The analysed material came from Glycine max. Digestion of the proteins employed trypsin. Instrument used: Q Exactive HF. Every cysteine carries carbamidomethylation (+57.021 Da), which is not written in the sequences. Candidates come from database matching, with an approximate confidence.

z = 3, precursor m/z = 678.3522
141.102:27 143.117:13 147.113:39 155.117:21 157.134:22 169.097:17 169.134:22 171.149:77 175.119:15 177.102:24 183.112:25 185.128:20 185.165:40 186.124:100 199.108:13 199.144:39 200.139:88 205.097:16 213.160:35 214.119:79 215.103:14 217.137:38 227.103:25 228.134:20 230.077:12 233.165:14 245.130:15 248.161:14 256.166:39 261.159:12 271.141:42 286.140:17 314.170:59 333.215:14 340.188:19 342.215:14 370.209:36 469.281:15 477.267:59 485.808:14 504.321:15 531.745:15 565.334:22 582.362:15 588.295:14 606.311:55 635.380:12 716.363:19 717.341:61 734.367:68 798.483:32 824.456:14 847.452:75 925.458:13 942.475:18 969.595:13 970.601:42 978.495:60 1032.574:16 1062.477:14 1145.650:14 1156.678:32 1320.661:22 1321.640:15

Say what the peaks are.
147.113 → y1 +K
333.215 → y3 +SV
477.267 → y5 +GS
606.311 → y6 +E
734.367 → y7 +Q
847.452 → y8 +I
978.495 → y9 +M
1320.661 → y13
214.119 → b2 +NV
271.141 → b3 +G
370.209 → b4 +V
469.281 → b5 +V
582.362 → b6 +L
942.475 → b10
588.295 → y6-18
716.363 → y7-18
717.341 → y7-17
565.334 → b6-17
186.124 → a2
342.215 → a4
171.149 → VV-28 internal
185.165 → VL-28 internal
199.144 → VV internal
213.160 → VL internal
217.137 → LM-28 internal
230.077 → GDG internal
245.130 → LM internal
256.166 → VGV internal
286.140 → DGL internal

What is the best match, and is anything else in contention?
NVGVVLMGDGLMIQEGSSVK [high, 99%]

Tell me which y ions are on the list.
y1, y3, y5, y6, y7, y8, y9 and y13.